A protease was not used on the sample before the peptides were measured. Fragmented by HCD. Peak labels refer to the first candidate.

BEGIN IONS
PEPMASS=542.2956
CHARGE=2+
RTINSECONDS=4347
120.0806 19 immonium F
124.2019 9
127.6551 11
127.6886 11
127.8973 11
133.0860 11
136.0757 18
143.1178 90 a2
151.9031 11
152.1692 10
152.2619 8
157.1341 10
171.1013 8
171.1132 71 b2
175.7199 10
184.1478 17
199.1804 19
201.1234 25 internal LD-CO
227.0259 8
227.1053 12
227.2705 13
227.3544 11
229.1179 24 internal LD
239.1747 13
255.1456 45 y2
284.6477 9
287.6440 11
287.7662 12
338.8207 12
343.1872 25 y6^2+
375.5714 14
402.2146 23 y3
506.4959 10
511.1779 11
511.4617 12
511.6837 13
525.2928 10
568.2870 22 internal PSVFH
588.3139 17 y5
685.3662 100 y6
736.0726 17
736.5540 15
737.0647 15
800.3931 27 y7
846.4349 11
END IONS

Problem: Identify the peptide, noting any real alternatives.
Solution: GLLDPSVFHV [secure, 99%]

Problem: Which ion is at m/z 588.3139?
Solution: The signal at m/z 588.3139 is annotated y5: the last 5 residues (SVFHV), charge 1+.

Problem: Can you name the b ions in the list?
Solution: b2.

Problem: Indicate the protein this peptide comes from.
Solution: Nucleolar complex protein 4 homolog (NOC4L, Q9BVI4), residues 332 to 341.